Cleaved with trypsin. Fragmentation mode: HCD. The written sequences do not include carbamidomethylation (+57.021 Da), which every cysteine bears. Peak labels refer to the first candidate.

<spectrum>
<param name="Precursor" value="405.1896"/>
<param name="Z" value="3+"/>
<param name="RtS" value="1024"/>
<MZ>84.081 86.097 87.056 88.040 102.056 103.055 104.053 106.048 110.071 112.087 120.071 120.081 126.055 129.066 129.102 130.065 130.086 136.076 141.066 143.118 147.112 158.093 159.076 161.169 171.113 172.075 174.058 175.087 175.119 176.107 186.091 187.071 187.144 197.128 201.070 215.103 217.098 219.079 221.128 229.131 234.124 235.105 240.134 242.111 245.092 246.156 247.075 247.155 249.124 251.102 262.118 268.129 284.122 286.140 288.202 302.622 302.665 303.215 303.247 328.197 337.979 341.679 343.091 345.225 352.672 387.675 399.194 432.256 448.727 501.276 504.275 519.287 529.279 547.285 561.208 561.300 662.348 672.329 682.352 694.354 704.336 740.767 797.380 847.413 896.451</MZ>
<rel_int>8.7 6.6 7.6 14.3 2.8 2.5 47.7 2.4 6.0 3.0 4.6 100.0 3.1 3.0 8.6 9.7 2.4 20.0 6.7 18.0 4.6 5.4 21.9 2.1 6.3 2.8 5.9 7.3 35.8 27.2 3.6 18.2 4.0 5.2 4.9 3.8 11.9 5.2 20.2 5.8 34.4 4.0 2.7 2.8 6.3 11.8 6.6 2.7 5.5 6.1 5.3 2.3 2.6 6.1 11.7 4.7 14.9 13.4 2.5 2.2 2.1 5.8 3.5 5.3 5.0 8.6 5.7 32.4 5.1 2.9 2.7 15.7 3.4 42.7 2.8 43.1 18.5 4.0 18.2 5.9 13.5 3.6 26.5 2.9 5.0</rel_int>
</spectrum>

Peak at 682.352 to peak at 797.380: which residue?
Observed difference: 115.028. Matching residue: aspartate (D). Residue mass: 115.027.

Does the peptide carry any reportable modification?
No modifications to list.

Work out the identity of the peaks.
mz,ion
175.119,y_1
303.215,y_2
432.256,y_3
519.287,y_4
682.352,y_5
341.679,y_5²⁺
797.380,y_6
399.194,y_6²⁺
896.451,y_7
448.727,y_7²⁺
247.075,b_2
158.093,y_1-NH3
501.276,y_4-H2O
219.079,a_2
286.140,int DAV
84.081,K-NH3 immonium
88.040,D immonium
102.056,E immonium
104.053,M immonium
112.087,R-NH3 immonium
136.076,Y immonium

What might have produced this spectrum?
MDAVDYSEKR
Probability correct: 99%

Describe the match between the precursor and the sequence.
Compared with the calculated m/z (405.1888), the error amounts to +2.0 ppm.

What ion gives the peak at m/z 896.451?
It is y_7 at m/z 896.451: the last 7 residues (VDYSEKR), charge 1+.

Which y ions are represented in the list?
y1, y2, y3, y4, y5, y6 and y7.

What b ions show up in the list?
b2.